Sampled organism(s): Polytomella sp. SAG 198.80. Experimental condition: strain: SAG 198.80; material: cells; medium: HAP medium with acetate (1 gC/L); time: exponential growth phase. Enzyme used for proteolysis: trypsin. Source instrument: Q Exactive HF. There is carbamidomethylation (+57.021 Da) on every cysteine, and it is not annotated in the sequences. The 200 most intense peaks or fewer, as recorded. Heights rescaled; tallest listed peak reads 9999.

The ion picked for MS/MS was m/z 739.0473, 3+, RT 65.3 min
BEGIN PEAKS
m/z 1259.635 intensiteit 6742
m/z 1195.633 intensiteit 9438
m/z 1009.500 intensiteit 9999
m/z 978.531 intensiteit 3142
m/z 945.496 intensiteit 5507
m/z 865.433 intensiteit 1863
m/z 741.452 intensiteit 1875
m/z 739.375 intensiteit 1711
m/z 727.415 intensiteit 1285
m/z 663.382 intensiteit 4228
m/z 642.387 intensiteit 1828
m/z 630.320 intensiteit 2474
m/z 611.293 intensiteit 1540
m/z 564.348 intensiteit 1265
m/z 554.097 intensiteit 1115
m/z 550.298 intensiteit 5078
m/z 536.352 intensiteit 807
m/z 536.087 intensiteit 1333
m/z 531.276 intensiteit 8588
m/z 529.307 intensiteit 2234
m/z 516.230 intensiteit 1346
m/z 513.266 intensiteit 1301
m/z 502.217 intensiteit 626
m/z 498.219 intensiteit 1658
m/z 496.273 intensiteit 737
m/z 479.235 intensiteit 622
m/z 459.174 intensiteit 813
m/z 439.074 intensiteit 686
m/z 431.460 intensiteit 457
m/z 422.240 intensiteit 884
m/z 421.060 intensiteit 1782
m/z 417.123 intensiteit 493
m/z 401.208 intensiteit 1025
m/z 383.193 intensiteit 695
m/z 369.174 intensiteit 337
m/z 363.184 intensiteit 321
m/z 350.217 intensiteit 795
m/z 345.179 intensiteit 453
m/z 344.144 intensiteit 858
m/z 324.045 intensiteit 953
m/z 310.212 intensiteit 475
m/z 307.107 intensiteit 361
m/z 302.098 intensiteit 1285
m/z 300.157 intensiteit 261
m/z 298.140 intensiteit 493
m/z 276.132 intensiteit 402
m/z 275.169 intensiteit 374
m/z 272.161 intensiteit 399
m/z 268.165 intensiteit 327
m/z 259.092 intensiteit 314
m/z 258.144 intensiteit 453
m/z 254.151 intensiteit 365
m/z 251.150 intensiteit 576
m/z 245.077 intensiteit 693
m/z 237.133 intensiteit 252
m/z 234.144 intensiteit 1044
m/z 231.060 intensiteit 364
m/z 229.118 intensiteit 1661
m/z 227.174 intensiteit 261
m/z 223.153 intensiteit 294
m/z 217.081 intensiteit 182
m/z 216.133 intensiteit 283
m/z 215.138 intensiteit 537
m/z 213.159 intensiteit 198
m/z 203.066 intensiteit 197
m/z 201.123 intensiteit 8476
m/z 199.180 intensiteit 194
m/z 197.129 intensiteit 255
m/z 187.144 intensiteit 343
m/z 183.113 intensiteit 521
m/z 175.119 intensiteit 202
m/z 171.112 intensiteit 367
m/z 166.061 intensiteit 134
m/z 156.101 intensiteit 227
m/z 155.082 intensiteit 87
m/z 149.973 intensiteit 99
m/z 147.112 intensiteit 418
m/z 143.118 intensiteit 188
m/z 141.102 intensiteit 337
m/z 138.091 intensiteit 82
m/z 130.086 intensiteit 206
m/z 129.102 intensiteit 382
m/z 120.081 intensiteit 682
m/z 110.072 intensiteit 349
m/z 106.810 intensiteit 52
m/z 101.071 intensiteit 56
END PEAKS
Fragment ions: y1 (147.112); y2 (234.144); y3 (363.184); y5 (531.276); y9 (1009.500); y11 (1259.635); y11++ (630.320); b2 (229.118); b3 (344.144); b4 (459.174); y1-H2O (129.102); y1-NH3 (130.086); y2-H2O (216.133); y3-H2O (345.179); y5-H2O (513.266); y9-CH4SO (945.496); a2 (201.123); int(PAE) (298.140); int(DAL) (300.157); int(DDA) (302.098); int(LVH) (350.217); int(LFAM(+15.99)) (479.235); H immonium (110.072); F immonium (120.081)
First choice: DLDDALTLVHLFAM(+15.99)LPAESK
Est. probability: 90%
Other candidates: nothing close
Modified residues: oxidation on M14
Formula: C99H159N23O32S
Calculated monoisotopic mass: 2214.1242 Da
Precursor error: -1.9 ppm
Bond coverage: 9 of 19
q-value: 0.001
Precursor neutral mass: 2214.120 Da